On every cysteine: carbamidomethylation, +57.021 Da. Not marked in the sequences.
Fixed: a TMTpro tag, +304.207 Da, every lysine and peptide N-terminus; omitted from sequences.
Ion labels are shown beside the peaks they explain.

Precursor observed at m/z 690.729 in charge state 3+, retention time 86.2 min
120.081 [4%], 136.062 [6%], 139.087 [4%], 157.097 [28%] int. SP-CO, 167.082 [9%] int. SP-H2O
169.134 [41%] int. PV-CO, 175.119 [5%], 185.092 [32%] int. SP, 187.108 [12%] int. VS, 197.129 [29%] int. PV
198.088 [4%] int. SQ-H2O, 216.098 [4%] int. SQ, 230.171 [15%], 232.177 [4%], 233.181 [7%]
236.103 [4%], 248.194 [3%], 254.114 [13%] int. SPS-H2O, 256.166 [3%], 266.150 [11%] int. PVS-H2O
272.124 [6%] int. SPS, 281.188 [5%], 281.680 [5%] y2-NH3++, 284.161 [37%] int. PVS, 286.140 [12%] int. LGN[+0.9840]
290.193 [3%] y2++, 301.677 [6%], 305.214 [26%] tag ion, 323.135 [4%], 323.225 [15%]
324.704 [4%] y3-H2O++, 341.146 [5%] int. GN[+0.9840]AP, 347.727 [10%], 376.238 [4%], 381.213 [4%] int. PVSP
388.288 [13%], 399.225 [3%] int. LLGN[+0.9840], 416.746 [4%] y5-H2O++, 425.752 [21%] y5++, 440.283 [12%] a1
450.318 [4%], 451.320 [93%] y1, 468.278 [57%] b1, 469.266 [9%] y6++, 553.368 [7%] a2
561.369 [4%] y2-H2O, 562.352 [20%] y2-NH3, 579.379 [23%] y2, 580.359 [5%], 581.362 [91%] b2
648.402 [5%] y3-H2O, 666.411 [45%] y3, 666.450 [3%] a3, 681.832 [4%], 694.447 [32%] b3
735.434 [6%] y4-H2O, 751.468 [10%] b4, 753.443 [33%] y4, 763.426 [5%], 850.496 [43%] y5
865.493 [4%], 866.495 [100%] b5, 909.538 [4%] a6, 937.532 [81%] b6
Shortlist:
1. YLLGN[+0.9840]APVSPSSQK [0.99]
PTMs: deamidation on N5
Explained intensity: 88%
Bond coverage: 12 of 13
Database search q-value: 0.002
Protein: Telomeric repeat-binding factor 2-interacting protein 1 (Terf2ip, Q91VL8)
Position in protein: 192-205
Residues whose order the peaks leave open: P7-V8

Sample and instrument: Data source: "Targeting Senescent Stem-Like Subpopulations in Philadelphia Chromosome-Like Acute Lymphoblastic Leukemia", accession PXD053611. Sampled organism(s): Mus musculus. Sample details: run type: fraction series; material: leukemia cells from xenograft; health: CRLF2-rearranged Ph-like B-cell acute lymphoblastic leukemia; treatment: ruxolitinib in vivo; extract: TiO2 phosphopeptide enrichment; mixed channels: ruxolitinib 0, 3, 7, 28, 56 days in two xenograft models; fraction: 20. The peptides come from proteins digested with trypsin. The mass spectrometer used was Q Exactive HF, with HCD as the fragmentation method.